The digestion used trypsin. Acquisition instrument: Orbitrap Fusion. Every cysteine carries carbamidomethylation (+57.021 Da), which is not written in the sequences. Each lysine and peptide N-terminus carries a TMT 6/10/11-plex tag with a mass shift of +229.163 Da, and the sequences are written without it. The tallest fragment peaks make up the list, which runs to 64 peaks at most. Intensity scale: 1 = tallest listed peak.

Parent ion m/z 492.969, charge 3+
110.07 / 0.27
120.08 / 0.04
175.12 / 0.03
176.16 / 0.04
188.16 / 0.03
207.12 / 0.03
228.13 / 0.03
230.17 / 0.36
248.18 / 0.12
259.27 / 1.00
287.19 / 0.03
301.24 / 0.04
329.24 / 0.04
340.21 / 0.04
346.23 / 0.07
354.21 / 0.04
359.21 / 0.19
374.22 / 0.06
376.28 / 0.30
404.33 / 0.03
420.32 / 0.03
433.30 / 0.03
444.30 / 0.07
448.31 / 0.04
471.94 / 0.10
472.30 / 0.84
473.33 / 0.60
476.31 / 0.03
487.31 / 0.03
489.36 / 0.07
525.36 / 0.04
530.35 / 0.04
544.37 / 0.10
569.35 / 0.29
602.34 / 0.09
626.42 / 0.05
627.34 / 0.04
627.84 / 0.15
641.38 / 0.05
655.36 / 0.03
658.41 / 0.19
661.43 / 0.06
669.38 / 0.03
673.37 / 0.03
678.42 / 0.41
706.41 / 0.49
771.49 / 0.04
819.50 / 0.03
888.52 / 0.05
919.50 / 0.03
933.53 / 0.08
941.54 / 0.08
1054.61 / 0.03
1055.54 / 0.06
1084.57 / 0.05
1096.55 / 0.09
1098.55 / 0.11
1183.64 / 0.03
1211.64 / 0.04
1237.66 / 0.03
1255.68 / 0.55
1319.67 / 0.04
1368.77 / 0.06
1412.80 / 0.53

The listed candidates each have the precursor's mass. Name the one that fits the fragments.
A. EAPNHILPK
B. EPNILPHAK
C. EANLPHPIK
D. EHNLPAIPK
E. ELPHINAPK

E, peptide ELPHINAPK.

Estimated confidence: confident, 99%
Annotated peaks: imm(H) (110.07), IN internal (228.13), cleaved tag (230.17), b1 (359.21), y1 (376.28), a2 (444.30), b2 (472.30), y2 (473.33), y3 (544.37), b3 (569.35), y4-NH3 (641.38), y4 (658.41), a4 (678.42), b4 (706.41), y5 (771.49), b5 (819.50), b6 (933.53)